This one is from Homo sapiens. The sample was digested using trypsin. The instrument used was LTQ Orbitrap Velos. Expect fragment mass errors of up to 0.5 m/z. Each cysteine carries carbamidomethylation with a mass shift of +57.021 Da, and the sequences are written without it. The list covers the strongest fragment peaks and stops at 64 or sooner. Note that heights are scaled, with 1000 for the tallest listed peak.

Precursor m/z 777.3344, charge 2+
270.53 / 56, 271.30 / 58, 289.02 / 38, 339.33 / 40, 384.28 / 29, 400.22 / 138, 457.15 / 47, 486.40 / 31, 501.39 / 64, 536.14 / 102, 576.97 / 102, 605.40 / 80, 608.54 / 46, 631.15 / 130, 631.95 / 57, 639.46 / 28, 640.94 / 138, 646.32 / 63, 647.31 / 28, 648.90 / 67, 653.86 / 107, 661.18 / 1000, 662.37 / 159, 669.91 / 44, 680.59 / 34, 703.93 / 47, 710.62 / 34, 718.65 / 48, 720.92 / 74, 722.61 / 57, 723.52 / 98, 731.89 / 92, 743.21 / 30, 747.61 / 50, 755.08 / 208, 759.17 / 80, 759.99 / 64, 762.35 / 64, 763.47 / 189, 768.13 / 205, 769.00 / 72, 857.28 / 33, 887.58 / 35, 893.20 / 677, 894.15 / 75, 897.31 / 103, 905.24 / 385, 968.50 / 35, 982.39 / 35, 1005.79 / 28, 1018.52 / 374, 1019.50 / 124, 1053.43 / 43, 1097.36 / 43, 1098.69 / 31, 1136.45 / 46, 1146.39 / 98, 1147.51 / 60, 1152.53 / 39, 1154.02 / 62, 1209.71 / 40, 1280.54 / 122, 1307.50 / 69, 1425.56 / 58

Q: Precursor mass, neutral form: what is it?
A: M = (m/z − 1.00728) × 2 = 1552.654 Da.

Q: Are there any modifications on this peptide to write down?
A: None to report.

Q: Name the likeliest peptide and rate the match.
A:
#1 SCCKLEDCTPQR | secure

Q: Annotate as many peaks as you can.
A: [(400.22, "y3"), (536.14, "b4"), (631.15, "b5-18"), (653.86, "y10(2+)"), (661.18, "y5"), (662.37, "y5 M+1"), (759.17, "y6-17"), (768.13, "prec-18(2+)"), (893.20, "b7"), (894.15, "b7 M+1"), (905.24, "y7"), (1018.52, "y8"), (1019.50, "y8 M+1"), (1053.43, "b8"), (1136.45, "b9-18"), (1146.39, "y9"), (1147.51, "y9 M+1")]

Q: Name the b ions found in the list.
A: b4, b7 and b8.

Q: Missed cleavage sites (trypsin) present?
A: 1 in total, after K4.